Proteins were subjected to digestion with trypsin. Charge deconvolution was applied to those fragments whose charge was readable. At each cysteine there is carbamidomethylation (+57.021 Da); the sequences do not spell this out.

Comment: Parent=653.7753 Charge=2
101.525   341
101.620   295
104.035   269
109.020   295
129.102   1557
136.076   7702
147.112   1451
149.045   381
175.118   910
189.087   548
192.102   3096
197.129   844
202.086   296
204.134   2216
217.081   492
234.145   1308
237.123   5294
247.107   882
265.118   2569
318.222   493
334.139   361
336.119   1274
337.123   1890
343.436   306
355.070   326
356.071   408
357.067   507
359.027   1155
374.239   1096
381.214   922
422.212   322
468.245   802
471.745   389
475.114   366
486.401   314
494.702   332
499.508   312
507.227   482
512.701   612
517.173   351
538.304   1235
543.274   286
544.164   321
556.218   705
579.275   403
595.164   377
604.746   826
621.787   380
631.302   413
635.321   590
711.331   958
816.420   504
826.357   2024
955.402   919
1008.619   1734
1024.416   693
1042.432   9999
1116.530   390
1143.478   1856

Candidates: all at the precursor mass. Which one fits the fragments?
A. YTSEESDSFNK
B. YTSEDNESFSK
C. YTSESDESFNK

B
Compare the matched b and y ions: 6 for A, 10 for B and 6 for C.

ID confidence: firm, 99%
Ion assignments: y1-H2O+ 129.10; Y immonium 136.08; y1+ 147.11; TS internal 189.09; SE internal 217.08; y2+ 234.15; a2+ 237.12; b2-H2O+ 247.11; b2+ 265.12; b3-H2O+ 334.14; y3+ 381.21; y4+ 468.25; y5-H2O+ 579.28; y6+ 711.33; y7+ 826.36; y8+ 955.40; y9-H2O+ 1024.42; y9+ 1042.43; y10+ 1143.48